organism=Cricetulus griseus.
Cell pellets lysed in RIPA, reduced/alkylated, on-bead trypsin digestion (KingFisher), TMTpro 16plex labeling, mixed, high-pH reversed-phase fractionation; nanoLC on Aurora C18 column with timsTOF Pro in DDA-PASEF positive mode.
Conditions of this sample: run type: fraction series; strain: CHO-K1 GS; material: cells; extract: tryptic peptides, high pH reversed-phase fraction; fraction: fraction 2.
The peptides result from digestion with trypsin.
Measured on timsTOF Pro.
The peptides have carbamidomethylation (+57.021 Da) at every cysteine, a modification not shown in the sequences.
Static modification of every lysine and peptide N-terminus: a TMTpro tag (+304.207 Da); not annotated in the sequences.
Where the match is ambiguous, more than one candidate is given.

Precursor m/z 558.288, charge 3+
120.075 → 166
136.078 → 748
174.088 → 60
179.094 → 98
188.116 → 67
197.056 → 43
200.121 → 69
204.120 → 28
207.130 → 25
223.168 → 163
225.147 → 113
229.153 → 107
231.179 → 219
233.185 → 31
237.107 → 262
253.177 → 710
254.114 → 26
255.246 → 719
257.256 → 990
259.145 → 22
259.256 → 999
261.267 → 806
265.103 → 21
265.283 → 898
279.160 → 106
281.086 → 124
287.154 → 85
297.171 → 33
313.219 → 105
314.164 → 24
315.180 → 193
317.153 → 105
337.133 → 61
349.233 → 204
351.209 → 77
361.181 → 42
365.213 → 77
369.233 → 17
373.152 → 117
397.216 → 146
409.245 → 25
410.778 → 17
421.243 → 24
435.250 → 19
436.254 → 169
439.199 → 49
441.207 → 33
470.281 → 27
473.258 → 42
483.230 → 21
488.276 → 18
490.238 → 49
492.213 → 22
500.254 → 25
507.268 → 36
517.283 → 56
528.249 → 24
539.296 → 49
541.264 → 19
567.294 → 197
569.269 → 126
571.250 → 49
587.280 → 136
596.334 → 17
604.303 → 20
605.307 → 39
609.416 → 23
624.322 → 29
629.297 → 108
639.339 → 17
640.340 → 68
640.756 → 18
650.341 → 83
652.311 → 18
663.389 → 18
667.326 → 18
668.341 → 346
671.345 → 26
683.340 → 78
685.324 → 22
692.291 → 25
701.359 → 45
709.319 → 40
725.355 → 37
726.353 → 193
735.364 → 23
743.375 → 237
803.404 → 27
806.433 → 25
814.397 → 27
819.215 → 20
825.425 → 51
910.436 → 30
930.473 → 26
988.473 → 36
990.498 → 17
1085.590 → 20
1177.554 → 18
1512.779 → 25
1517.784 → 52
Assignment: MMTYVPEGERR
How sure: 0.99
Other possibilities: -
Formula: C65[13C]7H118N18[15N]2O21S2 | Calculated monoisotopic mass: 1671.8397 Da | Bonds covered: 5 of 10 | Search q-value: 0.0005 | Observed mass: 1671.842 Da
Labelled peaks:
  259.15 y4(2+)
  436.25 b1
  500.25 y4-17
  517.28 y4
  539.30 a2
  567.29 b2
  569.27 internal-PEGER
  629.30 y5-17
  640.34 a3
  668.34 b3
  726.35 y6-17
  743.38 y6
  825.43 y7-17
  930.47 b5
  988.47 y8-17